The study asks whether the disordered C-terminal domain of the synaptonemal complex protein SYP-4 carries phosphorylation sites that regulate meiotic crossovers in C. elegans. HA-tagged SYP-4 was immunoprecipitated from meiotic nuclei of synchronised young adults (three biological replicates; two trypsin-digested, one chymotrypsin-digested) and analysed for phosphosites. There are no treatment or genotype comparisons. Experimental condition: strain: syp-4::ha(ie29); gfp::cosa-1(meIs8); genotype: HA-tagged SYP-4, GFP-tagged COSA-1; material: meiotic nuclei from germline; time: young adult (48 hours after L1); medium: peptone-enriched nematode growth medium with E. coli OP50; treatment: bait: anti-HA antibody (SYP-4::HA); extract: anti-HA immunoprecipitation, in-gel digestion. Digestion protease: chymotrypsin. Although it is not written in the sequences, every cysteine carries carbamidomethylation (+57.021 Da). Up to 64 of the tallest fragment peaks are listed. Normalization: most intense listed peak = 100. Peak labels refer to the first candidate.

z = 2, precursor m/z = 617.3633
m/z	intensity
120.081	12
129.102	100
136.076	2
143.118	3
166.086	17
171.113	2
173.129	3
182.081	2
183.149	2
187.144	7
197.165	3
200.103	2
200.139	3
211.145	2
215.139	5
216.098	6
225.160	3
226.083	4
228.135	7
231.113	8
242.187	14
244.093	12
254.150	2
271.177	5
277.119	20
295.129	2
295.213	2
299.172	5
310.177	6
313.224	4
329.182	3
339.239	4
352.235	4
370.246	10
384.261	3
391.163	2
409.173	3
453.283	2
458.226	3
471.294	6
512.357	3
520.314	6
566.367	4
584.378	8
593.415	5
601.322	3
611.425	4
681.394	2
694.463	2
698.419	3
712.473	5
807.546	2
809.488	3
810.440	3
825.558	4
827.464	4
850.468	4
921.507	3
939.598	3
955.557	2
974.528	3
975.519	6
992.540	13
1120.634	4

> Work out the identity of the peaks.
166.09 [y1+], 295.13 [y2+], 409.17 [y3+], 850.47 [y7+], 921.51 [y8+], 992.54 [y9+], 1120.63 [y10+], 242.19 [b2+], 313.22 [b3+], 384.26 [b4+], 512.36 [b5+], 611.43 [b6+], 712.47 [b7+], 825.56 [b8+], 939.60 [b9+], 277.12 [y2-H2O+], 391.16 [y3-H2O+], 974.53 [y9-H2O+], 975.52 [y9-NH3+], 225.16 [b2-NH3+], 295.21 [b3-H2O+], 593.42 [b6-H2O+], 694.46 [b7-H2O+], 807.55 [b8-H2O+], 271.18 [internal-KAA], 329.18 [internal-TLN], 370.25 [internal-AAKV], 458.23 [internal-TLNE], 120.08 [imm(F)]

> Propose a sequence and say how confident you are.
LKAAKVTLNEF
Confidence: confident

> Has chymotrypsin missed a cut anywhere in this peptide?
Number missed: 2, directly after L1 and L8.

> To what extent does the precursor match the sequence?
The theoretical value, m/z 617.3637, yields a relative error of -0.7 ppm.